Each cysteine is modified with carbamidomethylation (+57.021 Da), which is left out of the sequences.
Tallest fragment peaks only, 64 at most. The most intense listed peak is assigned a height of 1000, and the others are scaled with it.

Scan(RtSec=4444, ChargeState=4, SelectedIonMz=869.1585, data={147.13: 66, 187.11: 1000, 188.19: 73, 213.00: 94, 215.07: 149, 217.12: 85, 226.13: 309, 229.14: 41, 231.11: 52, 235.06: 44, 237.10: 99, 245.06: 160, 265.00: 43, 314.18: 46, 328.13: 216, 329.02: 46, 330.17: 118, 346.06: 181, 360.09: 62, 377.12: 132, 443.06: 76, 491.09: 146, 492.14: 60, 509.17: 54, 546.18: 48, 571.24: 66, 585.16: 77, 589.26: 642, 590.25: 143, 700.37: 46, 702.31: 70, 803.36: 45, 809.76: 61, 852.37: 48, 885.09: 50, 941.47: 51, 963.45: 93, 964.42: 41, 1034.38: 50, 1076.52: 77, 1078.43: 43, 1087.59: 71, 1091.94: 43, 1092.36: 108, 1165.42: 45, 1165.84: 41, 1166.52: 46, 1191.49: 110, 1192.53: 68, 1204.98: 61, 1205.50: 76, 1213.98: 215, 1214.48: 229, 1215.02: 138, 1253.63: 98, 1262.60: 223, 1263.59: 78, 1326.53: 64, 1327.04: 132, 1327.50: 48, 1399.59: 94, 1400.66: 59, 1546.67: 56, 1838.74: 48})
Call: TLDETYVPKPFDGESFTFHADICTLPDTEK
Assignment confidence: almost certain
Other possibilities: none in contention
Modified residues: only the fixed ones
Calculated mass: 3472.6021 Da
Error: +0.8 ppm
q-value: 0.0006
Measured neutral mass: 3472.605 Da
Termini: one end was not made by the enzyme
Order not shown by the fragments: T1-L2, E4-V7, G13-E14, S15-T17, P26-D27, T28-E29
Fragment assignments: 187.11: a2, 589.26: y5, 1214.48: y21(2+), 1262.60: y11, 215.07: b2, 590.25: y5 13C, 377.12: y3, 330.17: b3, 1191.49: y10, 1092.36: y19(2+), 1399.59: y12, 963.45: y8, 1076.52: y9, 702.31: y6, 1192.53: y10 13C, 147.13: y1, 571.24: y5-H2O, 1326.53: y23(2+), 360.09: y3-NH3, 1204.98: y21-H2O(2+), 809.76: y21(3+), 1400.66: y12 13C, 1546.67: y13, 941.47: y16(2+), 1034.38: y18(2+), 852.37: y22(3+), 700.37: y12(2+), 803.36: y7, 1165.42: y20(2+)

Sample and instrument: The protease here was trypsin. The peptide ions were fragmented by HCD. Fragment masses are of low resolution, good to about 0.5 m/z.